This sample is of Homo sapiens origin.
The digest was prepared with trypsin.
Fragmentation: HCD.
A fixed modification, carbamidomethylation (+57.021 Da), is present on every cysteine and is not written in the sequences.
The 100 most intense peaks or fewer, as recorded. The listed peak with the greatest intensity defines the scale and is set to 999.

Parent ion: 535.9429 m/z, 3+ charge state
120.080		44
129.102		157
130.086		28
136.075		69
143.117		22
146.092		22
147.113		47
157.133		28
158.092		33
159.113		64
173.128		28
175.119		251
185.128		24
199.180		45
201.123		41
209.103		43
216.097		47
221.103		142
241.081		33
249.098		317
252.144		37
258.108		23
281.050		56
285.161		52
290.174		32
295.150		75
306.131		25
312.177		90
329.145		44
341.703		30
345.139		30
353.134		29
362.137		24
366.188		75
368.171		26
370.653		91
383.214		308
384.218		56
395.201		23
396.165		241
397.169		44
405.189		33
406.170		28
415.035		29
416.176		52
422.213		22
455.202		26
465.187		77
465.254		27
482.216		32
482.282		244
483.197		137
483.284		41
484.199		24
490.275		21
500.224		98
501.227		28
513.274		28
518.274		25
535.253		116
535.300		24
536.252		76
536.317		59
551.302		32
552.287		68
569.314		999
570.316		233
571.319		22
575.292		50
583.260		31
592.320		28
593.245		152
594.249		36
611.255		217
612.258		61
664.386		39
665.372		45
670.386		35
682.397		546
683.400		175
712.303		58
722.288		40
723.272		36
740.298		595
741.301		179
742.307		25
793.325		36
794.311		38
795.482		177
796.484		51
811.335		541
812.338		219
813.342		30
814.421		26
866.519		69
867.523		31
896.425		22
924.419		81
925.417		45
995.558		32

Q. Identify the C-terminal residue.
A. R = arginine.

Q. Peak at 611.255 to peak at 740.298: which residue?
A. The gap amounts to 129.043; the matching residue is glutamate (E) at residue mass 129.043.

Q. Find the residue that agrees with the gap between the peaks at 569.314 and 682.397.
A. The spacing of 113.083 matches leucine or isoleucine (L/I), whose residue mass is 113.084.

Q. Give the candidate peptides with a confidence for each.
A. [-17.0265]-QHFSQEALLSVAHR (0.99)

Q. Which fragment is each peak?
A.
120.080 imm F
157.133 internal-AL-28
158.092 y1-17
173.128 internal-LS-28
175.119 y1
185.128 internal-AL
201.123 internal-LS
209.103 internal-AH
216.097 internal-SQ
221.103 a2
249.098 b2
258.108 internal-QE
285.161 y5(2+)
295.150 y2-17
306.131 b5(2+)
312.177 y2
329.145 internal-QEA
341.703 y6(2+)
345.139 internal-SQE
362.137 b6-17(2+)
366.188 y3-17
368.171 a3
370.653 b6(2+)
383.214 y3
384.218 y3 13C
395.201 internal-SVAH
396.165 b3
397.169 b3 13C
406.170 b7(2+)
416.176 internal-SQEA
455.202 a4
465.187 b4-18
465.254 y4-17
482.282 y4
483.197 b4
483.284 y4 13C
484.199 b4 13C
500.224 internal-HFSQ
501.227 internal-HFSQ 13C
551.302 y5-18
552.287 y5-17
569.314 y5
570.316 y5 13C
571.319 y5 13C2
583.260 a5
593.245 b5-18
594.249 b5-18 13C
611.255 b5
612.258 b5 13C
664.386 y6-18
665.372 y6-17
682.397 y6
683.400 y6 13C
712.303 a6
722.288 b6-18
723.272 b6-17
740.298 b6
741.301 b6 13C
742.307 b6 13C2
793.325 b7-18
794.311 b7-17
795.482 y7
796.484 y7 13C
811.335 b7
812.338 b7 13C
813.342 b7 13C2
866.519 y8
867.523 y8 13C
896.425 a8
924.419 b8
925.417 b8 13C
995.558 y9

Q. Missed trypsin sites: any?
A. The peptide contains none.